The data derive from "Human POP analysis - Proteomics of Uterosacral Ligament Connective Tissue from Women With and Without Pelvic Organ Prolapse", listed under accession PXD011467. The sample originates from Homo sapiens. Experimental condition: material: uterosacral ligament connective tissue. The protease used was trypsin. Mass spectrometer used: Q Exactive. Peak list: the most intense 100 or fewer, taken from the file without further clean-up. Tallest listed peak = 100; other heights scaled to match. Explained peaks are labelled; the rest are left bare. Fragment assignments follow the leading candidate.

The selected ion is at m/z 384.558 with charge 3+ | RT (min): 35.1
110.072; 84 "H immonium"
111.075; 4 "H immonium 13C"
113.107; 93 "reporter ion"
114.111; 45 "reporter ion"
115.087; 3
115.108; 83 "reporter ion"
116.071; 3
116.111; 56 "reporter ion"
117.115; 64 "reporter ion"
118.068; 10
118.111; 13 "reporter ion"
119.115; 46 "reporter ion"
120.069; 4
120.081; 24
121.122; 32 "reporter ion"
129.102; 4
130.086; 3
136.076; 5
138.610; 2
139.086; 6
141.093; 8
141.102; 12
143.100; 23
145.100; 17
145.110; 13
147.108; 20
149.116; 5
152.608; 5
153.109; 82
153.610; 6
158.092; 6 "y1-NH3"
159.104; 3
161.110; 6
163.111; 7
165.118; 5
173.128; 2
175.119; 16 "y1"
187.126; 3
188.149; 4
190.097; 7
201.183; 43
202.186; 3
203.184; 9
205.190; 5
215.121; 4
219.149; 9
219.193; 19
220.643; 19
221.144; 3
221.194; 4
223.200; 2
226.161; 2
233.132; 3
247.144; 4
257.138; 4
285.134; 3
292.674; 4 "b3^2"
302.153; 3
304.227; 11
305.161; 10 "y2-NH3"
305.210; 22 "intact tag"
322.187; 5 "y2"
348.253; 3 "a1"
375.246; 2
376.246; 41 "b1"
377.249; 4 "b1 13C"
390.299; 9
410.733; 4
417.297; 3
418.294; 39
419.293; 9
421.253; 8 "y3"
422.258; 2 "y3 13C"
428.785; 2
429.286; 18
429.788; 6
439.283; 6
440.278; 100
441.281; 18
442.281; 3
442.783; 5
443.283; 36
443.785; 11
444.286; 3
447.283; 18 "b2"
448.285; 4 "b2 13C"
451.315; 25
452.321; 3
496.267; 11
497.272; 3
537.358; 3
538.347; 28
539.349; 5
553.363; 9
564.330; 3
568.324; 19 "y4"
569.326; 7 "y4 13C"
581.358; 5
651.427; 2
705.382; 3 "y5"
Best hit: [iTRAQ8plex]-AAHFVFR
Reliability: 0.99
Formula: C48[13C]7H82N15[15N]O11
Theoretical neutral mass: 1150.6554 Da
Share of listed intensity explained: 46%
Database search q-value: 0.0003
Precursor neutral mass: 1150.652 Da